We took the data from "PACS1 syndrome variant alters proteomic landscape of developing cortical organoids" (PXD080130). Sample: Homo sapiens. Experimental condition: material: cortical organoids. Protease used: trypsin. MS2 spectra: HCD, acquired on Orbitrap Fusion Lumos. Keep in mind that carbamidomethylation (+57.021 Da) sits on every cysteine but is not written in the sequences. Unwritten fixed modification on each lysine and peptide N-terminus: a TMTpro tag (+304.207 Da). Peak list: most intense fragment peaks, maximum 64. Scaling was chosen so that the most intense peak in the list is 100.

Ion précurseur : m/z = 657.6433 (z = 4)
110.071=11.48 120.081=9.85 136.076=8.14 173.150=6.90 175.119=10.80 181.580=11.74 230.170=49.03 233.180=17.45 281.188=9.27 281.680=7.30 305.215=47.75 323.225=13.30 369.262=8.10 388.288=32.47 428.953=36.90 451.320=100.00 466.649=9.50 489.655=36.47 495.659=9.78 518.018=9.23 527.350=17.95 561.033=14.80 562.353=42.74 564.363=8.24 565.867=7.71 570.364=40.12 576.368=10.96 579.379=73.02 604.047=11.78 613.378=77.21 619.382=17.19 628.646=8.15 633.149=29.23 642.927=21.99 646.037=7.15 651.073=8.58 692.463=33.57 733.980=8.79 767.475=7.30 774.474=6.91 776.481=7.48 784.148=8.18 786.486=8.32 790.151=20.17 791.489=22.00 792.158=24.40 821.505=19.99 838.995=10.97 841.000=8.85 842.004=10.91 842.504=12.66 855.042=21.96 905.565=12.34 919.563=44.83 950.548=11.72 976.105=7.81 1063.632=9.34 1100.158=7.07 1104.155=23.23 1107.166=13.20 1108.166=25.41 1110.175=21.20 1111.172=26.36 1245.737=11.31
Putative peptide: KKDLS[Phospho]LEEIQK 99%
Calculated monoisotopic mass: 2626.5453 Da | Backbone bonds with an ion: 9 of 10 | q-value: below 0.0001 | Observed mass: 2626.544 Da | Order not shown by the fragments: K2-D3
Assignments:
y1: 451.320
y2: 579.379
y3: 692.463
y4: 821.505
y5: 950.548
y6: 1063.632
b1 2+: 369.262
b3 2+: 642.927
b3 3+: 428.953
b4 3+: 466.649
b8 3+: 646.037
y2-NH3: 562.353
y2-NH3 2+: 281.680
y8-H3PO4: 1245.737
b5-H3PO4 2+: 733.980
b7-H3PO4 2+: 855.042
b8-H3PO4 2+: 919.563
b9-H3PO4 2+: 976.105
precursor-H3PO4 4+: 633.149
cleaved tag: 305.215